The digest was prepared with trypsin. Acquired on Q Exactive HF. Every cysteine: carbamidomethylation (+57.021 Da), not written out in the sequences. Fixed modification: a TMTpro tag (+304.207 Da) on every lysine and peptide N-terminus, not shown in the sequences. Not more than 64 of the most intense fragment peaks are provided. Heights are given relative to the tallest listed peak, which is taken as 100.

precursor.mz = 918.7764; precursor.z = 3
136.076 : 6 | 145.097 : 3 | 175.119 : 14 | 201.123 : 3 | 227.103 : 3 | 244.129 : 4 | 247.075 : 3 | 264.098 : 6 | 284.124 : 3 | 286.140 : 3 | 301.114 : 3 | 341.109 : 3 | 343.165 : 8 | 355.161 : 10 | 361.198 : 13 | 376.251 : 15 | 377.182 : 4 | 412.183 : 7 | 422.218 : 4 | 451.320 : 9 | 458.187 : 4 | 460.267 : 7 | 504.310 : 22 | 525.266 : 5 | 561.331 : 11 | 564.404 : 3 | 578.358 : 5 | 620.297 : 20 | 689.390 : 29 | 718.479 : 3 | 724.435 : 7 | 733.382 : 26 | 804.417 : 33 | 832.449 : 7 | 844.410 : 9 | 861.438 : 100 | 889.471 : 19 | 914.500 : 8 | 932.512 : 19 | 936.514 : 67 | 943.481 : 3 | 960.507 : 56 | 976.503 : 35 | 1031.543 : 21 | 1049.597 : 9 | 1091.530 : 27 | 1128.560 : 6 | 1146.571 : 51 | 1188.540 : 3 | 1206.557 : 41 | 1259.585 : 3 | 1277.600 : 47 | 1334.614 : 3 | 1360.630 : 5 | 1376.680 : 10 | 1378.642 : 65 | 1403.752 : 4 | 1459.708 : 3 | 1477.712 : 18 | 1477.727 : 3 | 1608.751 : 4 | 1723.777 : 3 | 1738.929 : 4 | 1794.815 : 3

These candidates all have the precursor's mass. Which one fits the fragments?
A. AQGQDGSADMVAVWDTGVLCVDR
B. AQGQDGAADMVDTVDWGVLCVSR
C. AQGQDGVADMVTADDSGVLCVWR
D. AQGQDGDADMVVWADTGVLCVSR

Pick C, AQGQDGVADMVTADDSGVLCVWR.

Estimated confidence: 99%
Peak labels: {"175.119": "y1", "201.123": "internal VT", "244.129": "internal SGV", "247.075": "internal DM", "286.140": "internal VAD", "301.114": "internal GQD", "361.198": "y2", "376.251": "b1", "460.267": "y3", "504.310": "b2", "561.331": "b3", "620.297": "y4", "689.390": "b4", "733.382": "y5", "804.417": "b5", "832.449": "y6", "844.410": "b6-NH3", "861.438": "b6", "889.471": "y7", "932.512": "a7", "943.481": "b7-NH3", "960.507": "b7", "976.503": "y8", "1031.543": "b8", "1091.530": "y9", "1128.560": "b9-H2O", "1146.571": "b9", "1188.540": "y10-H2O", "1206.557": "y10", "1277.600": "b10", "1360.630": "y12-H2O", "1376.680": "b11", "1378.642": "y12", "1459.708": "b12-H2O", "1477.712": "y13", "1477.727": "b12", "1608.751": "y14", "1723.777": "y15", "1794.815": "y16"}